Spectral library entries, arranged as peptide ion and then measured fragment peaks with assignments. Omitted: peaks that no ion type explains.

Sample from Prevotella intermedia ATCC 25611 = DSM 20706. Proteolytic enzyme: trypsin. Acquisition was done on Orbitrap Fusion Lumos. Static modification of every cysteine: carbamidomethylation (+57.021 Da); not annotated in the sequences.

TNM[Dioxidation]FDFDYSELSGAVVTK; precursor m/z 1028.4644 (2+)
120.081 128 imm(F)
129.066 71 int. GA
129.102 106 y1-H2O
147.113 203 y1
216.098 783 b2
230.150 102 y2-H2O
248.161 549 y2
263.103 117 int. FD
278.081 238 int. NM[Dioxidation]
283.112 259 int. M[Dioxidation]F-CO
311.107 129 int. M[Dioxidation]F
315.167 121 int. SGAV
347.229 396 y3
362.102 165 b3-NH3
378.130 78 int. DFD
379.129 999 b3
425.150 69 int. NM[Dioxidation]F
426.134 359 int. M[Dioxidation]FD
446.298 322 y4
509.171 81 b4-NH3
517.335 115 y5
526.199 98 b4
540.176 106 int. NM[Dioxidation]FD
574.357 301 y6
623.215 80 b5-H2O
624.200 176 b5-NH3
626.316 74 y12-NH3++
641.225 154 b5
661.389 511 y7
774.473 271 y8
903.516 199 y9
990.547 584 y10
1153.611 339 y11
1268.636 436 y12
1415.706 303 y13
1530.733 229 y14
1677.799 115 y15
Probability: 0.90

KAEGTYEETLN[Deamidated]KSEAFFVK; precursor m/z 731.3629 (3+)
120.081 359 imm(F)
129.102 999 y1-H2O
130.086 222 y1-NH3
136.076 138 imm(Y)
147.113 416 y1
187.144 62 int. TL-CO
200.139 96 b2
215.139 69 int. TL
219.112 55 int. AF
244.130 77 b5++
246.181 293 y2
288.119 80 int. EGT
312.155 67 b3-NH3
329.183 55 b3
393.249 165 y3
478.266 100 y8++
535.780 61 y9++
540.319 104 y4
611.356 136 y5
632.306 53 b6-H2O
642.846 71 y11++
650.315 120 b6
707.372 62 y12++
725.359 52 parent-H2O+++
725.692 255 parent-NH3+++
740.397 100 y6
771.887 49 y13++
779.356 152 b7
791.369 66 b14++
826.890 89 b15++
827.429 380 y7
853.422 65 y14++
903.946 54 y15++
908.401 259 b8
932.454 184 y16++
955.525 233 y8
965.433 53 b17-NH3++
973.953 92 b17++
987.966 56 y17-H2O++
988.471 103 y17-NH3++
991.437 100 b9-H2O
996.974 180 y17++
1009.448 210 b9
1023.490 65 b18++
1032.495 287 y18++
1070.551 410 y9
1122.532 108 b10
1183.636 139 y10
1237.559 248 b11
1284.683 145 y11
1413.730 126 y12
1542.757 56 y13
Probability: 0.99